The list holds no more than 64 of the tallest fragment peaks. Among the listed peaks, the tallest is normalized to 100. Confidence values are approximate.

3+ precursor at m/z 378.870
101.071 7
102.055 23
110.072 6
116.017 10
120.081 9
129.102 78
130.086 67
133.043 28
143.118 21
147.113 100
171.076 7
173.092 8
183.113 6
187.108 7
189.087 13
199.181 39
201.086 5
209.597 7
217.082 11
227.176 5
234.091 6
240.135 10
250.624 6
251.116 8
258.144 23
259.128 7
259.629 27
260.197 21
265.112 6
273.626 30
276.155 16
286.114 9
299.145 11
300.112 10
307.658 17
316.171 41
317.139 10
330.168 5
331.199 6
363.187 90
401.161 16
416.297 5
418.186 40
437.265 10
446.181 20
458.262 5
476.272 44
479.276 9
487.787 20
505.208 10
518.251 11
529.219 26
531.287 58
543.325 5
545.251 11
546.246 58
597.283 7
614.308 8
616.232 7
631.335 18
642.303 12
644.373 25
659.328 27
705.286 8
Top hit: C(cam)TRQIISEK
Match confidence: almost certain, 99%
Intensity explained: 68%; Bond coverage: 8 of 8; Protein match: Arfaptin-1 (ARFIP1, P53367); Species: Homo sapiens; Neutral mass: 1133.588 Da
Peaks accounted for: 147.113 = y1 +K, 276.155 = y2 +E, 363.187 = y3 +S, 476.272 = y4 +I, 437.265 = y7++ +RQI, 487.787 = y8++ +T, 418.186 = b3 +C(cam)TR, 209.597 = b3++, 546.246 = b4 +Q, 273.626 = b4++, 659.328 = b5 +I, 330.168 = b5++, 129.102 = y1-H2O, 130.086 = y1-NH3, 258.144 = y2-H2O, 259.128 = y2-NH3, 173.092 = y3-H2O++, 458.262 = y4-H2O, 479.276 = y8-NH3++, 401.161 = b3-NH3, 201.086 = b3-NH3++, 529.219 = b4-NH3, 265.112 = b4-NH3++, 642.303 = b5-NH3, 133.043 = a1, 234.091 = a2, 518.251 = a4, 631.335 = a5, 189.087 = int(SE-CO), 199.181 = int(II-CO), 217.082 = int(SE), 227.176 = int(II), 101.071 = Q immonium, 102.055 = E immonium

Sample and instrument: Organism: Homo sapiens. Conditions of this sample: material: colorectal tissue, microdissected cells (FFPE); clinical group: normal mucosa. Proteins were cut into peptides with trypsin. For these spectra the fragmentation method was HCD.